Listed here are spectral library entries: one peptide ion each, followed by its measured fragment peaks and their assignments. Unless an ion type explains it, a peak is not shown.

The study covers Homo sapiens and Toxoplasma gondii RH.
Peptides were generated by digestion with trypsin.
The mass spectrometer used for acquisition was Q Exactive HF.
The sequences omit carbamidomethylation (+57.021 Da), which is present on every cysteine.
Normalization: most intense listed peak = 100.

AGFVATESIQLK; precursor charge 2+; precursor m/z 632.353
* (120.081, 22) [immonium F]
* (129.103, 10) [y1-H2O]
* (147.113, 6) [y1]
* (260.197, 4) [y2]
* (276.135, 13) [b3]
* (371.227, 7) [y3-NH3]
* (388.259, 6) [y3]
* (588.365, 13) [y5]
* (818.464, 48) [y7]
* (889.499, 100) [y8]
ID confidence: 99%